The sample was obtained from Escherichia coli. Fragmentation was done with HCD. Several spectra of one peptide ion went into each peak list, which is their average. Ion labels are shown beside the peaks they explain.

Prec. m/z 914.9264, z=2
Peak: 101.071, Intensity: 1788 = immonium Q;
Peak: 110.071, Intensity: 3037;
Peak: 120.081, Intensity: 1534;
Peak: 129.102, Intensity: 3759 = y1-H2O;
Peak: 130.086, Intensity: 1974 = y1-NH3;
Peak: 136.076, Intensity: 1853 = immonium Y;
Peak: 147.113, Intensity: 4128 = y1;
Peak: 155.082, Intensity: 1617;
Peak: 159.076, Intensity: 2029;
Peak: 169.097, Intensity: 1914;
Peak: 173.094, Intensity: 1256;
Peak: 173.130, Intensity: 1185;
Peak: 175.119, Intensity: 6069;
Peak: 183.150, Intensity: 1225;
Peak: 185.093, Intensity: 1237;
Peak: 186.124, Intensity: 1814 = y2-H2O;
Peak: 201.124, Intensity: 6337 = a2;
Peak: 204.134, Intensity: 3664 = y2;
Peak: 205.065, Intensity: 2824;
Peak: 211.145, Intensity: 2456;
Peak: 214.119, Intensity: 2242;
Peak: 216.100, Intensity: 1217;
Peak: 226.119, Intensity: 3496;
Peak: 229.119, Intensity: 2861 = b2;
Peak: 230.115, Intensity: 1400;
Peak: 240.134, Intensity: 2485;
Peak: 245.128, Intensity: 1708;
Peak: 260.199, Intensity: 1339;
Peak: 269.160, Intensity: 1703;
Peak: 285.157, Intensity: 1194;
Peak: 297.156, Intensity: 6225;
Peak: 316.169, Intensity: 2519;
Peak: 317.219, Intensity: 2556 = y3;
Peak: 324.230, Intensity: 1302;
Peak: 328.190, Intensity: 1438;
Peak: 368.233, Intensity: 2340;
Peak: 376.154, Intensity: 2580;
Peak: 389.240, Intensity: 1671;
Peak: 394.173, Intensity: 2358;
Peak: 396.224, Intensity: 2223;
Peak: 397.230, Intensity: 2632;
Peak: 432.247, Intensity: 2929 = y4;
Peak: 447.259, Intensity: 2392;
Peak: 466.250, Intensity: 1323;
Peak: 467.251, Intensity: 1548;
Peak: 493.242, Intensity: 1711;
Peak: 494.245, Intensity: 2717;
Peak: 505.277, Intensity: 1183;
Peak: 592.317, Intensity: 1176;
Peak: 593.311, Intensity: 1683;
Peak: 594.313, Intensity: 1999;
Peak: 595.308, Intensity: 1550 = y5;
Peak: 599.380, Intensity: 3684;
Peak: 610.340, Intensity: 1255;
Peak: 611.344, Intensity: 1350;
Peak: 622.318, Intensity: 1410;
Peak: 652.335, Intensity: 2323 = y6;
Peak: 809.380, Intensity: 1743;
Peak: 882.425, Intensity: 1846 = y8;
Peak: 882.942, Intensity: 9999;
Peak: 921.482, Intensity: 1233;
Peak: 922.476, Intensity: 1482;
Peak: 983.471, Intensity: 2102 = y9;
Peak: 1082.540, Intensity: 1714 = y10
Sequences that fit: {"DLMGCQVVTTEGYDLGK": "near certain"}
Modifications: none | Chemical formula: C77H125N19O28S2 | Bond coverage: 10 of 16 | Source protein: Ribosome maturation factor RimM (rimM, P0A7X6) | Position in protein: 110-126 | Protein's organism: Escherichia coli